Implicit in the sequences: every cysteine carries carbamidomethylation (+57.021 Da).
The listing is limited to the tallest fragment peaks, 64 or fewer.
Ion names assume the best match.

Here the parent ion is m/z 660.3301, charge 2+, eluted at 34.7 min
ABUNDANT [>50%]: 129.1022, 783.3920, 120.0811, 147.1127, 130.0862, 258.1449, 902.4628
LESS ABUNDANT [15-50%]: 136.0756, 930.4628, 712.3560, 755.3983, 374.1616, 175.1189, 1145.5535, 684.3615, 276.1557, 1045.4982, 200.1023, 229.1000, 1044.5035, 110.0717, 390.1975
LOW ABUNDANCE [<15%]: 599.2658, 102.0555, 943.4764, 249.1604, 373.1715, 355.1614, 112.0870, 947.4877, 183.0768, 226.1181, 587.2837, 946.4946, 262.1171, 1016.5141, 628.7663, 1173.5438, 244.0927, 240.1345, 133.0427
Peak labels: y1 +K (147.1127) | y2 +E (276.1557) | y3 +N (390.1975) | y9 (946.4946) | b3 +CGR (374.1616) | b6 +PAG (599.2658) | b7 +I (712.3560) | b8 +A (783.3920) | b9 +F (930.4628) | b10 +N (1044.5035) | b11 +E (1173.5438) | b11++ (587.2837) | y1-H2O (129.1022) | y1-NH3 (130.0862) | y2-H2O (258.1449) | y3-NH3 (373.1715) | a1 (133.0427) | a7 (684.3615) | a8 (755.3983) | a9 (902.4628) | a10 (1016.5141) | a11 (1145.5535) | int(PAG) (226.1181) | int(NE) (244.0927) | int(FN) (262.1171) | imm E (102.0555) | imm R-NH3 (112.0870) | imm F (120.0811) | b10 M+1 (1045.4982)
Peptide: CGRPAGIAFNEK
Assignment confidence: firm
Formula: C56H90N18O17S
Calculated monoisotopic mass: 1318.6452 Da
Error: +0.3 ppm
Matched intensity: 82%
Cleavages seen: 7 of 11
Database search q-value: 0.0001
Residues the ladder does not order: C1-R3, P4-G6

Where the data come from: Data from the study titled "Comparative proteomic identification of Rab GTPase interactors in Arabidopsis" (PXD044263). Sample organism: Arabidopsis thaliana. Sample conditions: strain: Col-0; material: roots; treatment: naphthyl acetic acid; dose: 5 µM; time: 3 days after treatment (17 days growth); medium: 0.3x Murashige and Skoog, 1% sucrose, liquid; extract: anti-GFP co-immunoprecipitation of crosslinked microsomes. Protease used: trypsin. Mass spectrometer used: Q Exactive.